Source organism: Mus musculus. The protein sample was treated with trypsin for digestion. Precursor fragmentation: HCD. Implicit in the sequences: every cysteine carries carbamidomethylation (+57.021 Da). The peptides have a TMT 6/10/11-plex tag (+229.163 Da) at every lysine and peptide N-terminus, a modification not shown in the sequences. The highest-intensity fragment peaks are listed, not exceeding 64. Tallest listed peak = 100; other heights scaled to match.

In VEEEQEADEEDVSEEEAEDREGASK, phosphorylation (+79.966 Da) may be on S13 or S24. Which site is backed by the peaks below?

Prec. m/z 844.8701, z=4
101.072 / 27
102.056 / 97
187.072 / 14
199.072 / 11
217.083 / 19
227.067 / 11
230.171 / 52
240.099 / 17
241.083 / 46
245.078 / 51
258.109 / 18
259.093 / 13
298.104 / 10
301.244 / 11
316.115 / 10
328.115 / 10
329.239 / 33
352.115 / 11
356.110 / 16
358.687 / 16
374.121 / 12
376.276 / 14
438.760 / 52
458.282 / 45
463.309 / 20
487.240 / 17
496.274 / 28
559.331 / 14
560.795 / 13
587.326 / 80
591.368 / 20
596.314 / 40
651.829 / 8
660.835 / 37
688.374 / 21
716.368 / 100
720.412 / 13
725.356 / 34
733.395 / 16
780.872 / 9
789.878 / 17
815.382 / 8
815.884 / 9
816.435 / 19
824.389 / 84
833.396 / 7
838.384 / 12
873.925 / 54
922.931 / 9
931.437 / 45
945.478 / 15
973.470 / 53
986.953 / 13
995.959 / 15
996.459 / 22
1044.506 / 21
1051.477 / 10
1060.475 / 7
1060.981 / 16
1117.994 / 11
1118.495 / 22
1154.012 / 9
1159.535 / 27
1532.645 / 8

It is S13, and not S24, that fits y_6 2+ at 438.760, y_9 2+ at 596.314 and y_10 2+ at 660.835. The site is S13, and the peptide is written VEEEQEADEEDVS[Phospho]EEEAEDREGASK.

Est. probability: 0.99
Annotated peaks: 376.276 is y_1, 463.309 is y_2, 591.368 is y_4, 720.412 is y_5, 438.760 is y_6 2+, 496.274 is y_7 2+, 560.795 is y_8 2+, 596.314 is y_9 2+, 660.835 is y_10 2+, 725.356 is y_11 2+, 789.878 is y_12 2+, 329.239 is b_1, 458.282 is b_2, 587.326 is b_3, 716.368 is b_4, 973.470 is b_6, 1044.506 is b_7, 1159.535 is b_8, 1532.645 is b_11, 651.829 is y_10-H2O 2+, 780.872 is y_12-H2O 2+, 824.389 is y_13-H3PO4 2+, 873.925 is y_14-H3PO4 2+, 931.437 is y_15-H3PO4 2+, 995.959 is y_16-H3PO4 2+, 1060.475 is y_17-H3PO4 2+, 1117.994 is y_18-H3PO4 2+, 301.244 is a_1, 559.331 is a_3, 688.374 is a_4, 945.478 is a_6, 187.072 is int(AD), 217.083 is int(DE-CO), 227.067 is int(DE-H2O), 240.099 is int(EQ-H2O), 241.083 is int(EE-H2O), 245.078 is int(DE), 258.109 is int(EQ), 259.093 is int(EE), 298.104 is int(EAD-H2O), 316.115 is int(EAD), 356.110 is int(DEE-H2O), 374.121 is int(DEE), 101.072 is imm Q, 102.056 is imm E, 230.171 is cleaved tag, 996.459 is y_16-H3PO4 2+ isotope, 1060.981 is y_17-H3PO4 2+ isotope, 1118.495 is y_18-H3PO4 2+ isotope